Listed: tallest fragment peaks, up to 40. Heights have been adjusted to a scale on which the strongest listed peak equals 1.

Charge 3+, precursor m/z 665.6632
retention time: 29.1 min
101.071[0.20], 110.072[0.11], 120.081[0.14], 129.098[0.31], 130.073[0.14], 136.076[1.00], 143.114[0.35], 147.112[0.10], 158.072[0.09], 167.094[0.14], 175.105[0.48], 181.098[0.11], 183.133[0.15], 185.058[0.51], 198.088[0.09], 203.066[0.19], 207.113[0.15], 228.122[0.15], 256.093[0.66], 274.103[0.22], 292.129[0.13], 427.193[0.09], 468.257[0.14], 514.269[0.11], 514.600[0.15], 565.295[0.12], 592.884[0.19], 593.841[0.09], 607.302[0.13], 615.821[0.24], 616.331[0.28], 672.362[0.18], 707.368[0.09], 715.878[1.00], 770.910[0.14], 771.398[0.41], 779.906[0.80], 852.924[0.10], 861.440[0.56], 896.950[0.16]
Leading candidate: DSAYQSITH[Carbamidomethyl]YRPVSASR, high, 90%
PTMs: carbamidomethylation on H9
Mass error: +3.6 ppm
Bond coverage: 8 of 16
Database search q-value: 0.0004
Residues the ladder does not order: D1-S2, Y10-R17
Labelled peaks: y8++ = 468.26, y9++ = 565.30, y10++ = 615.82, y11++ = 672.36, y12++ = 715.88, y13++ = 779.91, y14++ = 861.44, y15++ = 896.95, b2+ = 203.07, b3+ = 274.10, y10-NH3++ = 607.30, y12-NH3++ = 707.37, y13-NH3++ = 771.40, y14-NH3++ = 852.92, b2-H2O+ = 185.06, b3-H2O+ = 256.09, int(YQ) = 292.13, immonium Q = 101.07, immonium H = 110.07, immonium Y = 136.08

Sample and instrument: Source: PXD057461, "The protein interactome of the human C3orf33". The sample derives from Homo sapiens. Sample details: strain: U2OS; material: cells; genotype: stable expression of 3xFlag-tagged C3orf33; treatment: anti-Flag affinity purification; medium: DMEM high glucose with 10% FBS; extract: anti-Flag bead eluate (3xFlag peptide competition). The protease used was trypsin. Recorded on Q Exactive.